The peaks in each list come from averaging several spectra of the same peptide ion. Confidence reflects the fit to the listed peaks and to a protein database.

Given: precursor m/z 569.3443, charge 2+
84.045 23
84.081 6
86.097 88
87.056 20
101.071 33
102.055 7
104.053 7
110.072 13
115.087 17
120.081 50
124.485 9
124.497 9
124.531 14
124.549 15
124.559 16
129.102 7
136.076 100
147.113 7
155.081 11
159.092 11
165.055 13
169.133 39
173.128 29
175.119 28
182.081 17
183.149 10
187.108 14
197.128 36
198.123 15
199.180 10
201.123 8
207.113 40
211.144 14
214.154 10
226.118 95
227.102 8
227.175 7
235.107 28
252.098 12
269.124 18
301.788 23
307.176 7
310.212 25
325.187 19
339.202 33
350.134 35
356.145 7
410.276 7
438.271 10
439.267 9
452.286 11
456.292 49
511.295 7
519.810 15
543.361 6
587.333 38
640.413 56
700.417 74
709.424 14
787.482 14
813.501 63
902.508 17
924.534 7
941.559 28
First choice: VPQILMPALR
Est. probability: 99%
PTMs: none | Formula: C52H92N14O12S | Theoretical neutral mass: 1136.6740 Da | Share of listed intensity explained: 42% | Bonds covered: 7 of 9 | From protein: Tryptophan synthase beta chain (trpB, P0A879) | Location: 17-26 | Stretches of unproven order: P7-L9
Interpreted peaks: {"y(1)": 175.119, "y(4)": 456.292, "y(5)": 587.333, "y(6)": 700.417, "y(7)": 813.501, "y(8)": 941.559, "y(9)^2+": 519.810, "b(2)": 197.128, "b(3)": 325.187, "b(4)": 438.271, "y(4)-NH3": 439.267, "y(8)-NH3": 924.534, "y(9)-NH3^2+": 511.295, "b(3)-H2O": 307.176, "a(2)": 169.133, "a(4)": 410.276, "int. PQI": 339.202, "int. PQIL": 452.286, "immonium Q-NH3": 84.045, "immonium L/I": 86.097, "immonium Q": 101.071, "immonium M": 104.053}

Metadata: Organism(s): Escherichia coli. The technique used to fragment the peptides was HCD.